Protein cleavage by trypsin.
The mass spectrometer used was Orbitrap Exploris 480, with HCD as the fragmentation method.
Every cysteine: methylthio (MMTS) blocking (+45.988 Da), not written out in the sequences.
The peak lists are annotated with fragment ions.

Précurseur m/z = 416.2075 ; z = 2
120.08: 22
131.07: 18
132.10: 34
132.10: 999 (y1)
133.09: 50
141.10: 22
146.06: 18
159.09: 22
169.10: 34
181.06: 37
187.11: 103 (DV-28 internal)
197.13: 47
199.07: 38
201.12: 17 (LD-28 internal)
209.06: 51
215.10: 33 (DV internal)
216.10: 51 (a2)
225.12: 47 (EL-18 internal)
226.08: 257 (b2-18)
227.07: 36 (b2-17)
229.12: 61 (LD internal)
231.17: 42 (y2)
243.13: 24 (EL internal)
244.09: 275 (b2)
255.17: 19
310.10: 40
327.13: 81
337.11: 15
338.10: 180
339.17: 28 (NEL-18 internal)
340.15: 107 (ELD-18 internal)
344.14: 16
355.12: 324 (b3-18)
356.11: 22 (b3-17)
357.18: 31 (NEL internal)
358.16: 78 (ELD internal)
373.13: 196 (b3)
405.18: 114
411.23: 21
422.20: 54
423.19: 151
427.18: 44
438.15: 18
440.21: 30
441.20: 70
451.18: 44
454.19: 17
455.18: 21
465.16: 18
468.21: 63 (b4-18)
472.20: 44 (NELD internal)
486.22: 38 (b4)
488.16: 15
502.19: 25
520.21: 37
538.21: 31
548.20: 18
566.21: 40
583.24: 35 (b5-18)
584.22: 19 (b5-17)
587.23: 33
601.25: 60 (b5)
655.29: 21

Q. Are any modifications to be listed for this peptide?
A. Nope.

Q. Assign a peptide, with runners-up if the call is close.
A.
  ENELDVL 95%

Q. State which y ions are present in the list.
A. y1 and y2.